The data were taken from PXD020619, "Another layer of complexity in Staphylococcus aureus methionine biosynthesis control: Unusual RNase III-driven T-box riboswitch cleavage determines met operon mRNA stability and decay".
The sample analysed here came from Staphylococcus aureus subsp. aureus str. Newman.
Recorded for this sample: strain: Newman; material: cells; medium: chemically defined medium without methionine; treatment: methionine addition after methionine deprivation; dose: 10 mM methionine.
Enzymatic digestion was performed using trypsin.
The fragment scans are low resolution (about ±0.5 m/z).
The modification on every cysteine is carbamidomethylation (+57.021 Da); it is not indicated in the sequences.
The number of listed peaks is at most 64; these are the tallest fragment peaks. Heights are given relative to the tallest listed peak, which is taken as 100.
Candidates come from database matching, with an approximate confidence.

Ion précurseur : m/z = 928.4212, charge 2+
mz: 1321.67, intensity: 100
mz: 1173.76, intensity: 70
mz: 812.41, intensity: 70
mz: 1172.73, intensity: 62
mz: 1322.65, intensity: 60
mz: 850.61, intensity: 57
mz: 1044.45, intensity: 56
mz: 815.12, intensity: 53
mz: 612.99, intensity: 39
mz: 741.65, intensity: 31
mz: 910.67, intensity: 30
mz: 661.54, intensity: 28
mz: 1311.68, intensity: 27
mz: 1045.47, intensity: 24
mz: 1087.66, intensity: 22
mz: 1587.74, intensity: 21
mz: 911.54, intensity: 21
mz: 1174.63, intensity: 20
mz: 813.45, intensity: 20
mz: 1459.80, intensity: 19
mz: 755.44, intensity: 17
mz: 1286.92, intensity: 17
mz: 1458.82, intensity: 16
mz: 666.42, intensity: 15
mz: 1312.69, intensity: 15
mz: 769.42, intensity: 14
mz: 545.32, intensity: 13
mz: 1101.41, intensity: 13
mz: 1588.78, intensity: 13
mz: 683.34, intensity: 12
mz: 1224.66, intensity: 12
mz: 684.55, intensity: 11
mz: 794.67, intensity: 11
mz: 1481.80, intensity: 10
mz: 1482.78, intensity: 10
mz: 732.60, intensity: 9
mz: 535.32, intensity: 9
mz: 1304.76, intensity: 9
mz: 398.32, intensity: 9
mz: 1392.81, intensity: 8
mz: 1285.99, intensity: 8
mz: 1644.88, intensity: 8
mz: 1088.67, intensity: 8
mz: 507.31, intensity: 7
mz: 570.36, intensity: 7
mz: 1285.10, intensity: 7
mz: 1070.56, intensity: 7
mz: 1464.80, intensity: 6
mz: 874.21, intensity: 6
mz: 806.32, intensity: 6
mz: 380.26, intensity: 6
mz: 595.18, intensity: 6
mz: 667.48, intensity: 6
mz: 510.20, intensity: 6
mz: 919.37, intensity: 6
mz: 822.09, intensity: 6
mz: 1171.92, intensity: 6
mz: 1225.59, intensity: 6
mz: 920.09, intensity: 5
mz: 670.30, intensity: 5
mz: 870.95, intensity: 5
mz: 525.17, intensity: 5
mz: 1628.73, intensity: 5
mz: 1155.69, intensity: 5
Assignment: GVAFCPHCDGPLFENK(+8)
Certainty: 99%
PTMs: a heavy SILAC label on K16; Monoisotopic mass: 1854.8273 Da; From protein: Alkyl hydroperoxide reductase subunit F (ahpF, P66012); Location: 331-346; Species: Staphylococcus aureus
Peak identities: 380.26 y3-H2O, 398.32 y3, 507.31 a5, 535.32 b5, 545.32 y4, 612.99 y10++, 661.54 y11++, 732.60 y12-H2O++, 741.65 y12++, 755.44 y6, 769.42 b7, 794.67 b14++ or y7-H2O, 812.41 y7, 813.45 y7 isotope, 815.12 y13++, 850.61 y14++, 919.37 precursor-H2O++, 1044.45 b9, 1045.47 b9 isotope, 1070.56 y9-NH3, 1087.66 y9, 1088.67 y9 isotope, 1101.41 b10, 1224.66 y10, 1225.59 y10 isotope, 1304.76 y11-NH3, 1311.68 b12, 1312.69 b12 isotope, 1321.67 y11, 1322.65 y11 isotope, 1458.82 b13, 1464.80 y12-NH3, 1481.80 y12, 1482.78 y12 isotope, 1587.74 b14, 1588.78 b14 isotope, 1628.73 y13